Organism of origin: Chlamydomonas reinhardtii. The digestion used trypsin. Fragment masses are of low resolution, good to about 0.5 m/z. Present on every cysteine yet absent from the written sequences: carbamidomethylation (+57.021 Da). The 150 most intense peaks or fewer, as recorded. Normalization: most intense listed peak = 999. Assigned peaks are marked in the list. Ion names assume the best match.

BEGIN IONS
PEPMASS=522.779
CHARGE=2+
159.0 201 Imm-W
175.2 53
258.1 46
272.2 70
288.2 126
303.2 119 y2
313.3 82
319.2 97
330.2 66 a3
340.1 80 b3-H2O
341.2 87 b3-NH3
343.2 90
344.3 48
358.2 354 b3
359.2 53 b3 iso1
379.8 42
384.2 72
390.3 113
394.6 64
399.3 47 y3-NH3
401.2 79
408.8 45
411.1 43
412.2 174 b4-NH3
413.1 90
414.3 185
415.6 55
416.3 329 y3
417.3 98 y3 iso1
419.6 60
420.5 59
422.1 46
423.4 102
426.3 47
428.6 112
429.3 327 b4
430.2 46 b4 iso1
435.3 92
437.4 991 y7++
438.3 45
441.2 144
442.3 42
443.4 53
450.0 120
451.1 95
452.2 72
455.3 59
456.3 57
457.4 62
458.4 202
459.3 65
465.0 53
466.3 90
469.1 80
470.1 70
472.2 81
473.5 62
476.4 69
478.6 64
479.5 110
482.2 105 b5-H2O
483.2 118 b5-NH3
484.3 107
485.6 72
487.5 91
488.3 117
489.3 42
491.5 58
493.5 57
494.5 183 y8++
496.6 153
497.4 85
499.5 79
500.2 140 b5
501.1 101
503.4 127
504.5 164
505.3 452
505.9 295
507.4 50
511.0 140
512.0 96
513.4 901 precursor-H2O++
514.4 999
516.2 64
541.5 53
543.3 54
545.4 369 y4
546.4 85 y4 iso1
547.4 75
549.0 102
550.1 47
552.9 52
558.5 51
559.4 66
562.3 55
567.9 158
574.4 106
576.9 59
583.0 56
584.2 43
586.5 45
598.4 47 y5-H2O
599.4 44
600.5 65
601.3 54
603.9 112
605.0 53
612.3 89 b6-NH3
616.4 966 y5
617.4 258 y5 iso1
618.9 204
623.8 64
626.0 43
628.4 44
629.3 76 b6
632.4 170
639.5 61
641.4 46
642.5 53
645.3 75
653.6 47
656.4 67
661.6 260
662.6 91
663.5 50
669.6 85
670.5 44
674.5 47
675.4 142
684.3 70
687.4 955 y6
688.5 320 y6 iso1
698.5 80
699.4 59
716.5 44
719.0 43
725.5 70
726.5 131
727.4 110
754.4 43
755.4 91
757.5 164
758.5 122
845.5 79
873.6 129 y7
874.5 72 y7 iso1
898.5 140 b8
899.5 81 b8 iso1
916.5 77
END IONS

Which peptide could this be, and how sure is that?
GNWAAEIRK
Certainty: 99%